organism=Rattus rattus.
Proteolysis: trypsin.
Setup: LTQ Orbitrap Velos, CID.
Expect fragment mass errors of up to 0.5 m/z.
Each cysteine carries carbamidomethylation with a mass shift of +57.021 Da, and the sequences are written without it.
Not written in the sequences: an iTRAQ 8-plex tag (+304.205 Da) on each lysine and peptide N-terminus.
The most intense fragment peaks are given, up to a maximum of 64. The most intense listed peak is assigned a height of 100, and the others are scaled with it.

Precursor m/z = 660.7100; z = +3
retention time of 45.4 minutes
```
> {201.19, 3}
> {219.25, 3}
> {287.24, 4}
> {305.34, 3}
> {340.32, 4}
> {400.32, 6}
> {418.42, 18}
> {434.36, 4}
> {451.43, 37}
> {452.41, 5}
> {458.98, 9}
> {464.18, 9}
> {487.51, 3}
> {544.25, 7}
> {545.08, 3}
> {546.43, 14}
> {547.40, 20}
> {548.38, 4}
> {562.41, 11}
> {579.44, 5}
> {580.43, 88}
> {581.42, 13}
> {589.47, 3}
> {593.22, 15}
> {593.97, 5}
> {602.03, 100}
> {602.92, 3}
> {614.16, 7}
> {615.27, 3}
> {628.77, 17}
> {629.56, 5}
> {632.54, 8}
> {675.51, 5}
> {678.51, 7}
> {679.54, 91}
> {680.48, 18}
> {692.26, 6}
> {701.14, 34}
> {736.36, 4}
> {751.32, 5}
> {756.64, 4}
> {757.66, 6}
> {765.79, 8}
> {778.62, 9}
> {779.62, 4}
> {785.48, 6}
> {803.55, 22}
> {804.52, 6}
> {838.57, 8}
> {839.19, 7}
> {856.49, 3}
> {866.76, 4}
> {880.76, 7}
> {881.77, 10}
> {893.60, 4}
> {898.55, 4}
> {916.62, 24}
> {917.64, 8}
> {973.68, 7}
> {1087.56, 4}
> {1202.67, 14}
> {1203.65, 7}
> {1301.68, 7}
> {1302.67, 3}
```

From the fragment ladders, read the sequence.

The precursor has m/z 660.7100 and charge 3+, which gives a neutral mass of 1979.108 Da.

y series from the C-terminal end, starting value H2O + H+ (19.018):
y1 451.43: +432.41 = K(+304.21)
y2 580.43: +129.00 = E
y3 679.54: +99.11 = V
y4 778.62: +99.08 = V
y5 893.60: +114.98 = D
Going from the last y ion to the whole peptide (MH+): 1086.52 = a gap, not read here

Beginning at a proton (1.007), read the b ions from the N-terminus:
b1 418.42: +417.41 = L/I with the terminal +304.21
b2 546.43: +128.01 = Q
b3 675.51: +129.08 = E
b4 803.55: +128.04 = Q
b5 916.62: +113.07 = L/I
b6 973.68: +57.06 = G
b7 1087.56: +113.88 = N
b8 1202.67: +115.11 = D
b9 1301.68: +99.01 = V
The last b ion falls 660.42 short of MH+ minus water, which corresponds to a gap, not read here

We match the spectrum to LQEQLGNDVVEK, calculated mass 1979.115 Da. Telling L from I takes more than these masses.

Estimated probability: 99%
Assigned peaks:
* 602.03 = b8^2+
* 679.54 = y3
* 580.43 = y2
* 451.43 = y1
* 701.14 = b10^2+
* 916.62 = b5
* 803.55 = b4
* 680.48 = y3 iso1
* 418.42 = b1
* 1202.67 = b8
* 546.43 = b2
* 581.42 = y2 iso1
* 562.41 = y2-H2O
* 778.62 = y4
* 458.98 = b5^2+
* 765.79 = b11^2+
* 917.64 = b5 iso1
* 973.68 = b6
* 1203.65 = b8 iso1
* 1301.68 = b9
* 804.52 = b4 iso1
* 785.48 = b4-H2O
* 675.51 = b3
* 452.41 = y1 iso1
* 1087.56 = b7
* 340.32 = y3^2+
* 779.62 = y4 iso1
* 898.55 = b5-H2O
* 434.36 = y1-NH3
* 756.64 = b11-H2O^2+
* 893.60 = y5
* 589.47 = y8^2+
* 1302.67 = b9 iso1
* 487.51 = b6^2+